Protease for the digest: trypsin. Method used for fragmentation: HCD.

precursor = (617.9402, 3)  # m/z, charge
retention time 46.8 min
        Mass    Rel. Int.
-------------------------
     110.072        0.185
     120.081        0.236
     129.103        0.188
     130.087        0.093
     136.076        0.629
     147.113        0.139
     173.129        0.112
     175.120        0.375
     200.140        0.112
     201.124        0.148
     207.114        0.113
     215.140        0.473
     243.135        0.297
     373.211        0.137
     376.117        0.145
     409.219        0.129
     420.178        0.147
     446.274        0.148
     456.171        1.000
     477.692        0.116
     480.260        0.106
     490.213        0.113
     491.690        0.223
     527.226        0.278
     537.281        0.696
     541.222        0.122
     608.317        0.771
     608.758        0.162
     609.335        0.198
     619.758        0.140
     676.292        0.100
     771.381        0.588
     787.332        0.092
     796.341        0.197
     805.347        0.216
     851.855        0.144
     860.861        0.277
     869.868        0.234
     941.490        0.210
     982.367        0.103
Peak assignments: 175.120 = y1, 409.219 = y3, 480.260 = y4, 537.281 = y5, 608.317 = y6, 771.381 = y7, 941.490 = y9, 619.758 = y12^2, 805.347 = y15^2, 869.868 = y16^2, 243.135 = b2, 982.367 = b9, 796.341 = y15-H2O^2, 860.861 = y16-H2O^2, 215.140 = a2, 120.081 = F immonium, 136.076 = Y immonium
Match: IEEELGSDAVYAGASFR + a calcium ion in place of two protons (+37.947 Da) (site open) [fairly confident]